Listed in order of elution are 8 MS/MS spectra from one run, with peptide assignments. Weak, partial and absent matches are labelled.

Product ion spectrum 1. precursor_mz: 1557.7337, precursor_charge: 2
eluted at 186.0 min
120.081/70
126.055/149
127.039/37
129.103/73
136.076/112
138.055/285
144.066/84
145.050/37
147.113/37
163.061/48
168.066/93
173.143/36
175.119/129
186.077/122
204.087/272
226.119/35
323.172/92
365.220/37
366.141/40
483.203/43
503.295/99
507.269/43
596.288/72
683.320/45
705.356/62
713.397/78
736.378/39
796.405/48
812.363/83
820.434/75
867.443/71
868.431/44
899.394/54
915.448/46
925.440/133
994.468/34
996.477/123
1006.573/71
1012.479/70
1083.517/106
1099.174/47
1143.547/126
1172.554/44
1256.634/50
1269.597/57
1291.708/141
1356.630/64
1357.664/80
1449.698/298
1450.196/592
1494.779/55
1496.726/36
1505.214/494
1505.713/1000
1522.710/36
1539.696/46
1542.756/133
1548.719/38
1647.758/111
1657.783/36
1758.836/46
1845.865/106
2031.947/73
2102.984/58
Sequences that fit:
* TDPPQC(cam)LSLAWSTDGQTLFAGYSDNTIR: 0.99
Modifications: carbamidomethylation on C6 | Molecular formula: C135H204N36O47S | Precursor mass error: +4.1 ppm | Stretches of unproven order: T1-D2, P3-L7, G15-T17, G21-Y22, S23-D24, N25-I27
Assigned peaks:
120.081/70 <imm(F)>
126.055/149 <none>
127.039/37 <none>
129.103/73 <none>
136.076/112 <imm(Y)>
138.055/285 <none>
144.066/84 <none>
145.050/37 <none>
147.113/37 <none>
163.061/48 <none>
168.066/93 <none>
173.143/36 <none>
175.119/129 <y1+>
186.077/122 <none>
204.087/272 <none>
226.119/35 <none>
323.172/92 <int(PPQ)>
365.220/37 <none>
366.141/40 <none>
483.203/43 <int(PPQC(cam))>
503.295/99 <y4+>
507.269/43 <none>
596.288/72 <int(PPQC(cam)L)>
683.320/45 <int(PPQC(cam)LS)>
705.356/62 <y6+>
713.397/78 <none>
736.378/39 <none>
796.405/48 <none>
812.363/83 <b7+>
820.434/75 <none>
867.443/71 <none>
868.431/44 <none>
899.394/54 <b8+>
915.448/46 <none>
925.440/133 <y8+>
994.468/34 <b9-H2O+>
996.477/123 <y9+>
1006.573/71 <none>
1012.479/70 <b9+>
1083.517/106 <b10+>
1099.174/47 <none>
1143.547/126 <y10+>
1172.554/44 <none>
1256.634/50 <y11+>
1269.597/57 <b11+>
1291.708/141 <none>
1356.630/64 <b12+>
1357.664/80 <none>
1449.698/298 <y26++>
1450.196/592 <y26++ M+1>
1494.779/55 <none>
1496.726/36 <none>
1505.214/494 <none>
1505.713/1000 <none>
1522.710/36 <none>
1539.696/46 <none>
1542.756/133 <y14+>
1548.719/38 <precursor-H2O++>
1647.758/111 <none>
1657.783/36 <y15+>
1758.836/46 <y16+>
1845.865/106 <y17+>
2031.947/73 <y18+>
2102.984/58 <y19+>

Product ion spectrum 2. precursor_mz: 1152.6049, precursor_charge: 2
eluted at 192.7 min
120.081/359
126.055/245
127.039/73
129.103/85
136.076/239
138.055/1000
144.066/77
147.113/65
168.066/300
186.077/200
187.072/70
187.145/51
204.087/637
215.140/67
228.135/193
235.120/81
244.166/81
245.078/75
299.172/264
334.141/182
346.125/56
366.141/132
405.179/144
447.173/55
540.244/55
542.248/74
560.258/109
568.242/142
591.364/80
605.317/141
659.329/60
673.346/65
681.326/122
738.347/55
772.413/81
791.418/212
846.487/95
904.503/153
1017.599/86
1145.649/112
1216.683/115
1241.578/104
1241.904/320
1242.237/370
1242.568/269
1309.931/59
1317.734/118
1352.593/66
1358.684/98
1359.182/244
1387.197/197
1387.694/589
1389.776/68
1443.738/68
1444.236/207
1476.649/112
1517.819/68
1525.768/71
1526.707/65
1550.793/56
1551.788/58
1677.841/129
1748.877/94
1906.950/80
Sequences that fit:
* LNAVSAAC(cam)EATAQILSVDETIK: 0.99
Modifications: carbamidomethylation on C8 | Molecular formula: C97H166N26O36S | Precursor mass error: +11.9 ppm | Stretches of unproven order: L1-N2, S5-A6, E9-A10, Q13-I14, S16-V17, D18-I21
Assigned peaks:
120.081/359 <none>
126.055/245 <none>
127.039/73 <none>
129.103/85 <y1-H2O+>
136.076/239 <none>
138.055/1000 <none>
144.066/77 <none>
147.113/65 <y1+>
168.066/300 <none>
186.077/200 <none>
187.072/70 <none>
187.145/51 <none>
204.087/637 <none>
215.140/67 <none>
228.135/193 <b2+>
235.120/81 <none>
244.166/81 <none>
245.078/75 <none>
299.172/264 <b3+>
334.141/182 <none>
346.125/56 <none>
366.141/132 <none>
405.179/144 <none>
447.173/55 <none>
540.244/55 <none>
542.248/74 <none>
560.258/109 <none>
568.242/142 <none>
591.364/80 <none>
605.317/141 <y5+>
659.329/60 <none>
673.346/65 <none>
681.326/122 <none>
738.347/55 <none>
772.413/81 <none>
791.418/212 <y7+>
846.487/95 <none>
904.503/153 <y8+>
1017.599/86 <none>
1145.649/112 <y10+>
1216.683/115 <y11+>
1241.578/104 <none>
1241.904/320 <none>
1242.237/370 <none>
1242.568/269 <none>
1309.931/59 <none>
1317.734/118 <y12+>
1352.593/66 <none>
1358.684/98 <none>
1359.182/244 <none>
1387.197/197 <none>
1387.694/589 <none>
1389.776/68 <none>
1443.738/68 <none>
1444.236/207 <none>
1476.649/112 <none>
1517.819/68 <y14+>
1525.768/71 <none>
1526.707/65 <none>
1550.793/56 <none>
1551.788/58 <none>
1677.841/129 <y15+>
1748.877/94 <y16+>
1906.950/80 <y18+>
Another precursor seems to contribute: GEFAYIGPDGVTYAVTYVANEGGFQPSAPHIPK, 3+, precursor 1151.58. Ions: 187.072 b2+, 244.166 y2+, 334.141 b3+, 405.179 b4+, 568.242 b5+, 591.364 y5+, 681.326 b6+, 738.347 b7+, 846.487 y8+

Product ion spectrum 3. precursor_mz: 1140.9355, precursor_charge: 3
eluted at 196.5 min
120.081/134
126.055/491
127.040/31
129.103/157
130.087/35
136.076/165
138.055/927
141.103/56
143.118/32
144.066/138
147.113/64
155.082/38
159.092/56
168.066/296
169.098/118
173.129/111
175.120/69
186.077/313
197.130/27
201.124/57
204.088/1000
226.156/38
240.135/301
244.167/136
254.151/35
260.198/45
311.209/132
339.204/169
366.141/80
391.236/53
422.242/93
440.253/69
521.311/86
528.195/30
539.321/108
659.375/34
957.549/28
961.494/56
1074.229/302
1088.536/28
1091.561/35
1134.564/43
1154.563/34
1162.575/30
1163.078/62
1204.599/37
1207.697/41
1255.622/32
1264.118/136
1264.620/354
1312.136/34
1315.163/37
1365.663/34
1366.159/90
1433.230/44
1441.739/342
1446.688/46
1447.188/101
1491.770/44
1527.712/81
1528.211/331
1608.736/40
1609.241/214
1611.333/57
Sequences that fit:
* TVPAAVPGVTFLSGGQSEEEASVHLNAINAVDLK: 0.90
Modifications: none | Molecular formula: C150H242N40O51 | Precursor mass error: +8.0 ppm | Stretches of unproven order: T1-V2, P3-A5, P7-V9, T10-L12, S13-L25, N26-I28, N29-D32
Assigned peaks:
120.081/134 <imm(F)>
126.055/491 <none>
127.040/31 <none>
129.103/157 <y1-H2O+>
130.087/35 <y1-NH3+>
136.076/165 <none>
138.055/927 <none>
141.103/56 <none>
143.118/32 <none>
144.066/138 <none>
147.113/64 <y1+>
155.082/38 <none>
159.092/56 <none>
168.066/296 <none>
169.098/118 <none>
173.129/111 <a2+>
175.120/69 <none>
186.077/313 <none>
197.130/27 <none>
201.124/57 <b2+>
204.088/1000 <none>
226.156/38 <none>
240.135/301 <int(PAA)>
244.167/136 <none>
254.151/35 <int(VPG)>
260.198/45 <y2+>
311.209/132 <none>
339.204/169 <int(VPAA)>
366.141/80 <none>
391.236/53 <none>
422.242/93 <b5-H2O+>
440.253/69 <b5+>
521.311/86 <b6-H2O+>
528.195/30 <none>
539.321/108 <b6+>
659.375/34 <y6+>
957.549/28 <y9+>
961.494/56 <none>
1074.229/302 <y32+++>
1088.536/28 <none>
1091.561/35 <none>
1134.564/43 <y22++>
1154.563/34 <none>
1162.575/30 <none>
1163.078/62 <none>
1204.599/37 <none>
1207.697/41 <none>
1255.622/32 <none>
1264.118/136 <none>
1264.620/354 <none>
1312.136/34 <none>
1315.163/37 <y25++>
1365.663/34 <none>
1366.159/90 <none>
1433.230/44 <y28-NH3++>
1441.739/342 <y28++>
1446.688/46 <none>
1447.188/101 <none>
1491.770/44 <none>
1527.712/81 <none>
1528.211/331 <none>
1608.736/40 <none>
1609.241/214 <none>
1611.333/57 <none>

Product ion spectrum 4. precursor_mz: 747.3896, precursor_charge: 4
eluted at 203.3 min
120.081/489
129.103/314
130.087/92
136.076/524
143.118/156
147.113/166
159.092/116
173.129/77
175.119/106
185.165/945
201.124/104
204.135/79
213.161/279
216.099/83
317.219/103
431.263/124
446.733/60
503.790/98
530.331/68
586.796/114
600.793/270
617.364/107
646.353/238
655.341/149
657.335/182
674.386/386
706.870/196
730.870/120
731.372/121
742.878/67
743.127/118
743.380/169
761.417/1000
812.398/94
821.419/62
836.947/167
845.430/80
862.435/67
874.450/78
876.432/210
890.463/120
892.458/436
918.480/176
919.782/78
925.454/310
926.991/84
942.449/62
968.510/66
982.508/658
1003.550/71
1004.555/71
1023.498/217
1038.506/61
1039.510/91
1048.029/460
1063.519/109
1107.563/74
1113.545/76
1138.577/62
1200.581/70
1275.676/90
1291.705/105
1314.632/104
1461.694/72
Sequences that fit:
* VISQQALERSYHIFYQMMSGSVNGLK: 0.99
Modifications: none | Molecular formula: C132H208N36O39S2 | Precursor mass error: +15.1 ppm | Stretches of unproven order: V1-I2, S3-Y11, G24-L25
Assigned peaks:
120.081/489 <imm(F)>
129.103/314 <y1-H2O+>
130.087/92 <y1-NH3+>
136.076/524 <imm(Y)>
143.118/156 <none>
147.113/166 <y1+>
159.092/116 <none>
173.129/77 <int(IS-CO)>
175.119/106 <none>
185.165/945 <a2+>
201.124/104 <int(IS)>
204.135/79 <none>
213.161/279 <b2+>
216.099/83 <int(SQ)>
317.219/103 <y3+>
431.263/124 <y4+>
446.733/60 <y9++>
503.790/98 <none>
530.331/68 <y5+>
586.796/114 <none>
600.793/270 <none>
617.364/107 <y6+>
646.353/238 <none>
655.341/149 <b16+++>
657.335/182 <none>
674.386/386 <y7+>
706.870/196 <b12++>
730.870/120 <none>
731.372/121 <none>
742.878/67 <precursor-H2O++++>
743.127/118 <precursor-NH3++++>
743.380/169 <precursor-NH3++++ M+1>
761.417/1000 <y8+>
812.398/94 <none>
821.419/62 <none>
836.947/167 <b14++>
845.430/80 <none>
862.435/67 <none>
874.450/78 <y9-H2O+>
876.432/210 <none>
890.463/120 <none>
892.458/436 <y9+>
918.480/176 <b15++>
919.782/78 <none>
925.454/310 <y24+++>
926.991/84 <none>
942.449/62 <none>
968.510/66 <none>
982.508/658 <b16++>
1003.550/71 <none>
1004.555/71 <none>
1023.498/217 <y10+>
1038.506/61 <none>
1039.510/91 <b17-NH3++>
1048.029/460 <b17++>
1063.519/109 <none>
1107.563/74 <none>
1113.545/76 <b18++>
1138.577/62 <none>
1200.581/70 <none>
1275.676/90 <b11+>
1291.705/105 <none>
1314.632/104 <y12+>
1461.694/72 <y13+>

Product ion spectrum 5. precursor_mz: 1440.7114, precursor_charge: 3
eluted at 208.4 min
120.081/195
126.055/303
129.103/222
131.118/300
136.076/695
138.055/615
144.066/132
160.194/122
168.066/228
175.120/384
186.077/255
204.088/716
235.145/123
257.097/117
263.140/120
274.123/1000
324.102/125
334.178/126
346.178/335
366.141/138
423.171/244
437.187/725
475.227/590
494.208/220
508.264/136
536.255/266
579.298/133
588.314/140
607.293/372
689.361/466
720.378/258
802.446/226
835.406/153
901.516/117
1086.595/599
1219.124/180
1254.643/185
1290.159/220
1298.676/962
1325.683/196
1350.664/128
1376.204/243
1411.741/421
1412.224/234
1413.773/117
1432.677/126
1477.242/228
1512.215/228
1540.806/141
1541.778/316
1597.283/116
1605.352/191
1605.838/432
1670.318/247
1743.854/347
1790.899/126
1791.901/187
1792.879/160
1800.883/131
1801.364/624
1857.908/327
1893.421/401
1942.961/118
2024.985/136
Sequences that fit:
* LC(cam)YVALDFEQEMATAAASTSLEKSYELPDGQVITIGNER: 0.90
Modifications: carbamidomethylation on C2 | Molecular formula: C187H295N47O66S2 | Precursor mass error: +11.8 ppm | Stretches of unproven order: L1-C2, F8-K23, S24-Y25, E26-L27, P28-D29, G30-Q31, G36-E38
Assigned peaks:
120.081/195 <imm(F)>
126.055/303 <none>
129.103/222 <none>
131.118/300 <none>
136.076/695 <imm(Y)>
138.055/615 <none>
144.066/132 <none>
160.194/122 <none>
168.066/228 <none>
175.120/384 <y1+>
186.077/255 <none>
204.088/716 <none>
235.145/123 <int(YV-CO)>
257.097/117 <none>
263.140/120 <int(YV)>
274.123/1000 <b2+>
324.102/125 <int(C(cam)Y)>
334.178/126 <int(YVA)>
346.178/335 <none>
366.141/138 <none>
423.171/244 <int(C(cam)YV)>
437.187/725 <b3+>
475.227/590 <y4+>
494.208/220 <int(C(cam)YVA)>
508.264/136 <a4+>
536.255/266 <b4+>
579.298/133 <a5+>
588.314/140 <y5+>
607.293/372 <b5+>
689.361/466 <y6+>
720.378/258 <b6+>
802.446/226 <y7+>
835.406/153 <b7+>
901.516/117 <y8+>
1086.595/599 <y10+>
1219.124/180 <none>
1254.643/185 <none>
1290.159/220 <none>
1298.676/962 <y12+>
1325.683/196 <none>
1350.664/128 <none>
1376.204/243 <none>
1411.741/421 <none>
1412.224/234 <none>
1413.773/117 <none>
1432.677/126 <none>
1477.242/228 <none>
1512.215/228 <none>
1540.806/141 <y14+>
1541.778/316 <none>
1597.283/116 <none>
1605.352/191 <none>
1605.838/432 <none>
1670.318/247 <none>
1743.854/347 <none>
1790.899/126 <y16+>
1791.901/187 <y16+ M+1>
1792.879/160 <none>
1800.883/131 <none>
1801.364/624 <none>
1857.908/327 <none>
1893.421/401 <none>
1942.961/118 <none>
2024.985/136 <none>

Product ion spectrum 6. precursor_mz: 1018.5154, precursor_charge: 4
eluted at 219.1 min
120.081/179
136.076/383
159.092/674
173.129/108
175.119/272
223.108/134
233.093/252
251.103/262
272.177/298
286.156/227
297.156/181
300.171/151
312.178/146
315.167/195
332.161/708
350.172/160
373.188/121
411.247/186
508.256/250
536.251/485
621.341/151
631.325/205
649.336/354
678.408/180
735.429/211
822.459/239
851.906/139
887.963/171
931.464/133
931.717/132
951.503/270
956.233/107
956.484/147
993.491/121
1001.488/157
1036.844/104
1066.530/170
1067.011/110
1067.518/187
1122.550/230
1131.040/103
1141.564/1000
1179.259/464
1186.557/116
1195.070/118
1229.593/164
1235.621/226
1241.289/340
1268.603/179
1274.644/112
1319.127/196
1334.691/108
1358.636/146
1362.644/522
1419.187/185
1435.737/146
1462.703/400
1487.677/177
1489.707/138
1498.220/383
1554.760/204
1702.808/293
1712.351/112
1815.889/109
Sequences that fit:
* YSVWIGGSILASLSTFQQMWISKEEYDESGPGIVHR: 0.99
Modifications: none | Molecular formula: C185H276N46O56S | Precursor mass error: +10.8 ppm | Stretches of unproven order: Y1-S2, G7-I9, S22-K23, P31-I33
Assigned peaks:
120.081/179 <imm(F)>
136.076/383 <imm(Y)>
159.092/674 <imm(W)>
173.129/108 <none>
175.119/272 <y1+>
223.108/134 <a2+>
233.093/252 <b2-H2O+>
251.103/262 <b2+>
272.177/298 <int(WI-CO)>
286.156/227 <int(VW)>
297.156/181 <none>
300.171/151 <int(WI)>
312.178/146 <y2+>
315.167/195 <int(IGGS)>
332.161/708 <b3-H2O+>
350.172/160 <b3+>
373.188/121 <int(SVW)>
411.247/186 <y3+>
508.256/250 <a4+>
536.251/485 <b4+>
621.341/151 <a5+>
631.325/205 <b5-H2O+>
649.336/354 <b5+>
678.408/180 <y6+>
735.429/211 <y7+>
822.459/239 <y8+>
851.906/139 <y15++>
887.963/171 <none>
931.464/133 <none>
931.717/132 <none>
951.503/270 <y9+>
956.233/107 <none>
956.484/147 <none>
993.491/121 <none>
1001.488/157 <y17++>
1036.844/104 <y27+++>
1066.530/170 <y10+>
1067.011/110 <y18++>
1067.518/187 <y18++ M+1>
1122.550/230 <y30+++>
1131.040/103 <y19++>
1141.564/1000 <y31+++>
1179.259/464 <y32+++>
1186.557/116 <y20-NH3++>
1195.070/118 <y20++>
1229.593/164 <y11+>
1235.621/226 <none>
1241.289/340 <y33+++>
1268.603/179 <y21++>
1274.644/112 <none>
1319.127/196 <y22++>
1334.691/108 <none>
1358.636/146 <y12+>
1362.644/522 <y23++>
1419.187/185 <y24++>
1435.737/146 <none>
1462.703/400 <y25++>
1487.677/177 <y13+>
1489.707/138 <y26-NH3++>
1498.220/383 <y26++>
1554.760/204 <y27++>
1702.808/293 <y15+>
1712.351/112 <none>
1815.889/109 <y16+>

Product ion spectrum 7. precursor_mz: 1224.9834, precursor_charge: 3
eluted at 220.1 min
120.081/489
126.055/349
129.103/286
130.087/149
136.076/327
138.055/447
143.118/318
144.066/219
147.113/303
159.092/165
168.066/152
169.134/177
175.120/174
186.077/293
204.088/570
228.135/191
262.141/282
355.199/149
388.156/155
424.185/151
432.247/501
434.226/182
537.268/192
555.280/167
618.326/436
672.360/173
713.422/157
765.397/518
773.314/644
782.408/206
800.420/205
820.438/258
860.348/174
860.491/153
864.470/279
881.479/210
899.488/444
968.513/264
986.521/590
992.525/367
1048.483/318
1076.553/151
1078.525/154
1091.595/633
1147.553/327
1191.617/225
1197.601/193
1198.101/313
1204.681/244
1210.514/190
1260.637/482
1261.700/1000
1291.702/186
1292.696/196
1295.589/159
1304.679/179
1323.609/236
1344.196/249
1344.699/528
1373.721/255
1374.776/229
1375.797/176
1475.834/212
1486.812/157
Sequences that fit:
* EGSVSIVGAVSPPGGDFSDPVTAATLGIVQVFWGLDK: 0.90
Modifications: none | Molecular formula: C167H258N40O53 | Precursor mass error: +15.3 ppm | Stretches of unproven order: E1-V7, G8-A9, P12-A24, G34-L35
Assigned peaks:
120.081/489 <imm(F)>
126.055/349 <none>
129.103/286 <y1-H2O+>
130.087/149 <y1-NH3+>
136.076/327 <none>
138.055/447 <none>
143.118/318 <none>
144.066/219 <none>
147.113/303 <y1+>
159.092/165 <imm(W)>
168.066/152 <none>
169.134/177 <none>
175.120/174 <none>
186.077/293 <none>
204.088/570 <none>
228.135/191 <int(VQ)>
262.141/282 <y2+>
355.199/149 <int(AVSP)>
388.156/155 <none>
424.185/151 <int(PPGGD)>
432.247/501 <y4+>
434.226/182 <none>
537.268/192 <none>
555.280/167 <b6-H2O+>
618.326/436 <y5+>
672.360/173 <b7+>
713.422/157 <none>
765.397/518 <y6+>
773.314/644 <none>
782.408/206 <b9-H2O+>
800.420/205 <b9+>
820.438/258 <none>
860.348/174 <none>
860.491/153 <none>
864.470/279 <y7+>
881.479/210 <b10-H2O+>
899.488/444 <b10+>
968.513/264 <b11-H2O+>
986.521/590 <b11+>
992.525/367 <y8+>
1048.483/318 <none>
1076.553/151 <none>
1078.525/154 <none>
1091.595/633 <y9+>
1147.553/327 <none>
1191.617/225 <none>
1197.601/193 <none>
1198.101/313 <none>
1204.681/244 <y10+>
1210.514/190 <none>
1260.637/482 <none>
1261.700/1000 <y11+>
1291.702/186 <none>
1292.696/196 <none>
1295.589/159 <none>
1304.679/179 <none>
1323.609/236 <none>
1344.196/249 <y26++>
1344.699/528 <y26++ M+1>
1373.721/255 <none>
1374.776/229 <y12+>
1375.797/176 <none>
1475.834/212 <y13+>
1486.812/157 <none>

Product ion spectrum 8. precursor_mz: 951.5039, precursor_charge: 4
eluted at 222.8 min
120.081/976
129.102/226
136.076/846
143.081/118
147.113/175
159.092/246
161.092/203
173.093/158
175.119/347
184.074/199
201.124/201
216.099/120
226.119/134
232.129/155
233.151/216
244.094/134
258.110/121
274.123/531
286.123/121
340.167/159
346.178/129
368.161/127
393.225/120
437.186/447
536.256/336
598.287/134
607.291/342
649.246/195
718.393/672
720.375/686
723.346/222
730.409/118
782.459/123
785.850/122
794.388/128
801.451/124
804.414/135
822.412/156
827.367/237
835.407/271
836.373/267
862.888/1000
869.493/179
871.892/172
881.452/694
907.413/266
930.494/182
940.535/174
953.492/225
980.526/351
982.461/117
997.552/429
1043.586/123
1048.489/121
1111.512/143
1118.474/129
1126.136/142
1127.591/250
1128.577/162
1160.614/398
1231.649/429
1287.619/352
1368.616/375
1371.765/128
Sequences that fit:
* LMVLASQMQDAEVGDGTNFVIVLSGALLEAAEELLR: 0.60
Assigned peaks:
120.081/976 <imm(F)>
129.102/226 <none>
136.076/846 <none>
143.081/118 <none>
147.113/175 <none>
159.092/246 <none>
161.092/203 <none>
173.093/158 <none>
175.119/347 <y1+>
184.074/199 <none>
201.124/201 <none>
216.099/120 <none>
226.119/134 <none>
232.129/155 <none>
233.151/216 <none>
244.094/134 <none>
258.110/121 <none>
274.123/531 <none>
286.123/121 <none>
340.167/159 <none>
346.178/129 <none>
368.161/127 <none>
393.225/120 <none>
437.186/447 <none>
536.256/336 <none>
598.287/134 <none>
607.291/342 <none>
649.246/195 <none>
718.393/672 <none>
720.375/686 <none>
723.346/222 <none>
730.409/118 <y6+>
782.459/123 <none>
785.850/122 <none>
794.388/128 <none>
801.451/124 <y7+>
804.414/135 <none>
822.412/156 <none>
827.367/237 <none>
835.407/271 <none>
836.373/267 <none>
862.888/1000 <none>
869.493/179 <none>
871.892/172 <none>
881.452/694 <none>
907.413/266 <none>
930.494/182 <y8+>
940.535/174 <none>
953.492/225 <none>
980.526/351 <none>
982.461/117 <none>
997.552/429 <none>
1043.586/123 <y9+>
1048.489/121 <none>
1111.512/143 <none>
1118.474/129 <none>
1126.136/142 <none>
1127.591/250 <none>
1128.577/162 <none>
1160.614/398 <none>
1231.649/429 <none>
1287.619/352 <none>
1368.616/375 <none>
1371.765/128 <y13+>

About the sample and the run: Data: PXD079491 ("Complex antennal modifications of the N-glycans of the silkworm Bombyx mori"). Sample from Bombyx mori. Enzyme: trypsin. MS2 spectra: HCD, acquired on Q Exactive HF.